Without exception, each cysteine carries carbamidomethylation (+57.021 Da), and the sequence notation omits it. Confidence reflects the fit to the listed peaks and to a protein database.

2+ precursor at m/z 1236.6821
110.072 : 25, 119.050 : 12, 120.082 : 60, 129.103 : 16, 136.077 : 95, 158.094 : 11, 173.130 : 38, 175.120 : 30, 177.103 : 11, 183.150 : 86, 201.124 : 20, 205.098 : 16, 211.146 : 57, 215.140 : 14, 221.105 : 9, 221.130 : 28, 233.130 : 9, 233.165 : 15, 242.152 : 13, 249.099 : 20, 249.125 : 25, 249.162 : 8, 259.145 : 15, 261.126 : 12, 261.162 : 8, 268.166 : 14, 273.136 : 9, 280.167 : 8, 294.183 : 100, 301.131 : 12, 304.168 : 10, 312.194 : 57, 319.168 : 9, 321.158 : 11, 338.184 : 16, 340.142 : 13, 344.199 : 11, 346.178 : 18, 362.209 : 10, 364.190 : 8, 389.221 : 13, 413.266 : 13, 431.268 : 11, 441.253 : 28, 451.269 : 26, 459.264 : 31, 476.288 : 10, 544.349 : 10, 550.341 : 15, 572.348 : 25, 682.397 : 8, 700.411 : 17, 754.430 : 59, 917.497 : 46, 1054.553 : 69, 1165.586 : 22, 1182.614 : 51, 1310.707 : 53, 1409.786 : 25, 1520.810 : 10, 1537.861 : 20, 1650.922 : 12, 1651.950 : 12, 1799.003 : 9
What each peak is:
- 110.072: immonium H
- 120.082: immonium F
- 136.077: immonium Y
- 158.094: y1-NH3
- 173.130: a2
- 175.120: y1
- 177.103: internal-GF-CO
- 183.150: internal-PL-CO
- 201.124: b2
- 205.098: internal-GF
- 211.146: internal-PL
- 215.140: internal-LT
- 221.130: internal-TF-CO
- 233.130: internal-YP-CO
- 233.165: internal-FI-CO
- 242.152: internal-IQ
- 249.125: internal-TF
- 261.126: internal-YP
- 261.162: internal-FI
- 273.136: internal-HY-CO
- 294.183: internal-PLT-H2O
- 301.131: internal-HY
- 304.168: internal-GFV
- 312.194: internal-PLT
- 321.158: y2-NH3
- 338.184: y2
- 344.199: internal-LTF-H2O
- 346.178: b3-H2O
- 362.209: internal-LTF
- 364.190: b3
- 389.221: internal-FIQ
- 451.269: y3
- 459.264: internal-PLTF
- 550.341: y4
- 572.348: internal-PLTFI
- 700.411: internal-PLTFIQ
- 754.430: y6
- 917.497: y7
- 1054.553: y8
- 1165.586: y9-NH3
- 1182.614: y9
- 1310.707: y10
- 1409.786: y11
- 1520.810: y12-NH3
- 1537.861: b13-H2O
- 1650.922: y13
First choice: SLYPLTFIQVKQHYGFVLYR
Match confidence: 99%
Modifications: none
Error: +5.3 ppm
Cleavages seen: 13 of 19
From protein: Beta-galactosidase (GLB1, P16278)
Protein positions: 400-419
Taxon: Homo sapiens
Precursor neutral mass: 2471.350 Da
Order not fixed by the main ion series: S1-L2, P4-F7, I8-Q9, G15-F16

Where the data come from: Organism(s): Homo sapiens. The peptides result from digestion with trypsin. The technique used to fragment the peptides was HCD.